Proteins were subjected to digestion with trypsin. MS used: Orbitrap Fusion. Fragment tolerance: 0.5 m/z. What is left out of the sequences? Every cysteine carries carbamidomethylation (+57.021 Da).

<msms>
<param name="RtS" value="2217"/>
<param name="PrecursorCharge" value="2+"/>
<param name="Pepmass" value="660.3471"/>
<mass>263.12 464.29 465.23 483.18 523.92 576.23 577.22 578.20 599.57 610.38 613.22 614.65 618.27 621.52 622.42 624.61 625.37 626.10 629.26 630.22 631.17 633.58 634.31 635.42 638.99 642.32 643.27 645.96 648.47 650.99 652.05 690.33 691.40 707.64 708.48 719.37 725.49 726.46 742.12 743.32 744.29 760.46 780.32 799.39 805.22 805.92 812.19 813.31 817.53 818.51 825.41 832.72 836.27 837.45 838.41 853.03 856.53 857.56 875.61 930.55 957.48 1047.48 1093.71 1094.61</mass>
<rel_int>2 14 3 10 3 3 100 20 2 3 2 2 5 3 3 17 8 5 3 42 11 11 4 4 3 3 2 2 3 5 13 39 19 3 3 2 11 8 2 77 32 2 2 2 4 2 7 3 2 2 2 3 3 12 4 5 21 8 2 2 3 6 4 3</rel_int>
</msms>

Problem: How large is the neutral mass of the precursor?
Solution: (m/z − 1.00728) × 2 = 1318.680 Da.

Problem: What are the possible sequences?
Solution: ASNPIFIITGSAE
Probability: 0.99

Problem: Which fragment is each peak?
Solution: 464.29 y5 | 483.18 b5 | 577.22 y6 | 578.20 y6 iso1 | 613.22 b6-17 | 630.22 b6 | 631.17 b6 iso1 | 652.05 precursor-17^2+ | 690.33 y7 | 691.40 y7 iso1 | 725.49 b7-18 | 743.32 b7 | 744.29 b7 iso1 | 837.45 y8 | 856.53 b8 | 857.56 b8 iso1 | 957.48 b9 | 1047.48 y10

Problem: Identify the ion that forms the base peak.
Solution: m/z 577.22 represents y6, namely the last 6 residues (ITGSAE), charge 1+.

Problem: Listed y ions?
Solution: y5, y6, y7, y8 and y10.